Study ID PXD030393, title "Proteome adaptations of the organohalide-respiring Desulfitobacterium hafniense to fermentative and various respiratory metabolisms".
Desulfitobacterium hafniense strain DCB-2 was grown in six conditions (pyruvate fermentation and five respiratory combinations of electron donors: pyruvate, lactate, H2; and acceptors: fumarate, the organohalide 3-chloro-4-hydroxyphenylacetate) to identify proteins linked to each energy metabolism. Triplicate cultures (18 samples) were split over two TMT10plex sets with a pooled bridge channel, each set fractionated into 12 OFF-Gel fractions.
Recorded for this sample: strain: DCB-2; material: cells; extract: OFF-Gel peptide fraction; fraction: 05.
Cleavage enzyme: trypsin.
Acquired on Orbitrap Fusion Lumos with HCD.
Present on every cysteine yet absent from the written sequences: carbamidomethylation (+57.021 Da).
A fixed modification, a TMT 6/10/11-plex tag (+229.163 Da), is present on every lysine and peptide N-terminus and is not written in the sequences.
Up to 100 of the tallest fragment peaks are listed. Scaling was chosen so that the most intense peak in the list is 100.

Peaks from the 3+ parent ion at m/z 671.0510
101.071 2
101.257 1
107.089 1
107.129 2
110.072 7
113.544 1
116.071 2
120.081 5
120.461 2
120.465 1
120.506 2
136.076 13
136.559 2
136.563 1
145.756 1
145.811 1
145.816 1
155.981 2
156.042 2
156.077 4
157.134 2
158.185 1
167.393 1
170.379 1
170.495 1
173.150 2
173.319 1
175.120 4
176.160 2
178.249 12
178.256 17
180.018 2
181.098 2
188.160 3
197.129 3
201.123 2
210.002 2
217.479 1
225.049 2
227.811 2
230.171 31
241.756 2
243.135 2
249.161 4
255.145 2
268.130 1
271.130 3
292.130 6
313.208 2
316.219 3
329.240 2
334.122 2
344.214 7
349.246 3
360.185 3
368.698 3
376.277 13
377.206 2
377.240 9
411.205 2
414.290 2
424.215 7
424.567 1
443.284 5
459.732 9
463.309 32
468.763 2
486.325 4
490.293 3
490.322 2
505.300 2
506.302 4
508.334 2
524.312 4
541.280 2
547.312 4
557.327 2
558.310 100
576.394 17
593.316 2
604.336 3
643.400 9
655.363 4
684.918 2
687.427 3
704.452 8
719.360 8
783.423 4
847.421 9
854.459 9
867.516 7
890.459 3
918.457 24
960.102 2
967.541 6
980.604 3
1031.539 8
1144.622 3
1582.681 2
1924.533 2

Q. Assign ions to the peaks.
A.
- Imm-Q, 101.071
- Imm-Y, 136.076
- intact tag, 230.171
- y4-NH3 2+, 344.214
- y1, 376.277
- b1, 377.206
- y2, 463.309
- b2, 490.293
- b3, 547.312
- y3, 576.394
- b4, 604.336
- b5-CH4SO, 655.363
- y4-NH3, 687.427
- y4, 704.452
- b5, 719.360
- b6-CH4SO, 783.423
- b6, 847.421
- b7-CH4SO, 854.459
- y5, 867.516
- a7, 890.459
- b7, 918.457
- b8-CH4SO, 967.541
- y6, 980.604
- b8, 1031.539
- b9, 1144.622

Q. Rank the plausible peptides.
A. M[Oxidation]IGGDQAILYQISK
Assignment confidence: 0.99
Could also be: nothing close

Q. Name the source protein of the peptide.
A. NUDIX hydrolase (Dhaf_0380, B8G1S4), residues 183 to 196.

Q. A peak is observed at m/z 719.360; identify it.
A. m/z 719.360 is assigned as b5, that is, the first 5 residues (MIGGD), charge 1+.